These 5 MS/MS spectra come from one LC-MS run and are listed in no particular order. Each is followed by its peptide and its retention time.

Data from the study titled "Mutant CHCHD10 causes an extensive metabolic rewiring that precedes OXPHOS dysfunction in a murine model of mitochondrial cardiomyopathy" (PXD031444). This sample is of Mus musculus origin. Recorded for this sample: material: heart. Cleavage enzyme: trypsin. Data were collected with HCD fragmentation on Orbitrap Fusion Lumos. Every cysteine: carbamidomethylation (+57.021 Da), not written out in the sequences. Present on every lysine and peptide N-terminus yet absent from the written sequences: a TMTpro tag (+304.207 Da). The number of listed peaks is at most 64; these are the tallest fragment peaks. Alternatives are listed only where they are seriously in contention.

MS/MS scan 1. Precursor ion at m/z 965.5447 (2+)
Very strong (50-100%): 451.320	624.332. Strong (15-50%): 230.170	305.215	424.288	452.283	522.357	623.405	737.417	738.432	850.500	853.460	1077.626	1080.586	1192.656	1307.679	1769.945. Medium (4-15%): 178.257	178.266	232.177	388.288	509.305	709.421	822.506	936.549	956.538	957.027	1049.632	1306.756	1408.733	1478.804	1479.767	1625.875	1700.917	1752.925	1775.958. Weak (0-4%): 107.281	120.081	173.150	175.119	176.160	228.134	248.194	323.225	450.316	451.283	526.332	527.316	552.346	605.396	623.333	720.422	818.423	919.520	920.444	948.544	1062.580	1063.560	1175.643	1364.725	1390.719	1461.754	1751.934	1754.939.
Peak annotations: y1 +K 451.320; y2 +A 522.357; y3 +T 623.405; y4 +D 738.432; y5 +D 853.460; y7 +NI 1080.586; y9 +LL 1306.756; y11 +GD 1478.804; b1 +F 452.283; b2 +G 509.305; b3 +D 624.332; b4 +L 737.417; b5 +L 850.500; b7 +NI 1077.626; b8 +D 1192.656; b9 +D 1307.679; b10 +T 1408.733; b11 +A 1479.767; y3-18 605.396; y4-18 720.422; y7-18 1062.580; y7-17 1063.560; b10-18 1390.719; b11-18 1461.754; a1 424.288; a4 709.421; a5 822.506; a7 1049.632; parent-18^2 956.538; parent-17^2 957.027; internal LN 228.134; imm(F) 120.081; intact tag 305.215
Best match: FGDLLNIDDTAK
Confidence: 0.99
RT: 87.4 min

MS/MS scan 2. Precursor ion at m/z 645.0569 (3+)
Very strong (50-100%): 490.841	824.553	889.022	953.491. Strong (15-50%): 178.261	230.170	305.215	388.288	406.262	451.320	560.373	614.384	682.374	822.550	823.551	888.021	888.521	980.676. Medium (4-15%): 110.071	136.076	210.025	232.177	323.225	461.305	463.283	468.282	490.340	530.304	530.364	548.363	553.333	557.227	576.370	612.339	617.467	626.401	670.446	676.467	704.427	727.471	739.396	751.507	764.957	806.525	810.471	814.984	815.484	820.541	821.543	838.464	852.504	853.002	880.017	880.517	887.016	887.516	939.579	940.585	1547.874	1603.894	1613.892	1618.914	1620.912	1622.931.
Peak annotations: y1 +K 451.320; y3 +PK 980.676; y3^2 490.841; y6^2 +GVD 626.401; b1 +T 406.262; b2 +F 553.333; b3 +E 682.374; b4 +G 739.396; b5 +V 838.464; b6 +D 953.491; a5 810.471; intact tag 305.215
Best match: TFEGVDPKK
Confidence: 0.99
RT: 44.9 min

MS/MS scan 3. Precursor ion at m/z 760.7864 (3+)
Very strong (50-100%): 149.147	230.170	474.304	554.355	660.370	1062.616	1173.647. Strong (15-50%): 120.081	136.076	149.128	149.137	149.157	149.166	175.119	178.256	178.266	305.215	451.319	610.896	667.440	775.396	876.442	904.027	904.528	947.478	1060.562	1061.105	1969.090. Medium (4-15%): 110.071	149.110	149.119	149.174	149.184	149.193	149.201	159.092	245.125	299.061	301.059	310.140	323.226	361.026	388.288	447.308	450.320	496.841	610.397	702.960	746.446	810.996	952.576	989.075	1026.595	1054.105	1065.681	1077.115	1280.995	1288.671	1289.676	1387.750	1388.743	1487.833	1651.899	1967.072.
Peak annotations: y1 +R 175.119; y4 +IVS 474.304; y6 +AD 660.370; y7 +D 775.396; y8 +T 876.442; y9 +A 947.478; y10 +L 1060.562; y11 +L 1173.647; y12 +D 1288.671; y13 +V 1387.750; b3^2 +GKV 447.308; b4^2 +V 496.841; b5^2 +D 554.355; b6^2 +L 610.896; b7^2 +L 667.440; b8^2 +A 702.960; b10^2 +TD 810.996; b12^2 +AD 904.027; y2-17 245.125; intact tag 305.215; b12^2+i 904.528; y12+i 1289.676; y13+i 1388.743
Best match: GKVVDLLATDADIVSR
Confidence: 0.99
RT: 82.1 min

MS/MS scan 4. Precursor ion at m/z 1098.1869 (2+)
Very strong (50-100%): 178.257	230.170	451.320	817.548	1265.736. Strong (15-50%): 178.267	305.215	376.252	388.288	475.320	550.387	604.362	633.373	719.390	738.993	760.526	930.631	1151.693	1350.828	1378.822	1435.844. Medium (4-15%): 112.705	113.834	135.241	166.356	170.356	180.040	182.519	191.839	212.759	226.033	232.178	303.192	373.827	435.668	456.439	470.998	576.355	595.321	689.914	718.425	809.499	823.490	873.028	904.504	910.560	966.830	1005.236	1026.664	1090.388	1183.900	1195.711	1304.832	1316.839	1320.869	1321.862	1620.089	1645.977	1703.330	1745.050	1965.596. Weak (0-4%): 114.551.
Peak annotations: y1 +K 451.320; y2 +V 550.387; y4 +PL 760.526; y5 +G 817.548; y6 +I 930.631; y8^2 +KN 738.993; y11^2 +VED 910.560; b1 +A 376.252; b2 +V 475.320; b3 +E 604.362; b4 +D 719.390; b5 +K 1151.693; b6 +N 1265.736; b6^2 633.373; b7 +I 1378.822; b7^2 689.914; b8 +G 1435.844; b8^2 718.425; b10 +PL 1645.977; b10^2 823.490; b11 +V 1745.050; b11^2 873.028; a7 1350.828; intact tag 305.215
Best match: AVEDKNIGPLVK
Confidence: 0.99
RT: 55.1 min

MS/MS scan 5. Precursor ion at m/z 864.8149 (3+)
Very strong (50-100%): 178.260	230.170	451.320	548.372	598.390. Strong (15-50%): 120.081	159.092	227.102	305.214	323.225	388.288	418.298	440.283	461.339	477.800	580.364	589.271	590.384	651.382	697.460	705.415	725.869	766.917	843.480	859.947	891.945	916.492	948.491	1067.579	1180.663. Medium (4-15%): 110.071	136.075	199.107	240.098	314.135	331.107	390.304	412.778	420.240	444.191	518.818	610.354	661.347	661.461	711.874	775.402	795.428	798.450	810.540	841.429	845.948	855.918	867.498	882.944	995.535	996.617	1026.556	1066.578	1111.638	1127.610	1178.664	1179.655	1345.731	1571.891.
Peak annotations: y1 +K 451.320; y2 +F 598.390; y3 +V 697.460; y4 +L 810.540; y6 +GE 996.617; y7 +D 1111.638; y9 +FS 1345.731; b1 +D 420.240; b10^2 891.945; b11^2 +L 948.491; y8-18 1180.663; b10-18^2 882.944; parent-64^3 843.480; imm(F) 120.081; intact tag 305.214
Best match: DKM[+15.9949]TFFSDGELVFK
Confidence: 0.99
RT: 81.1 min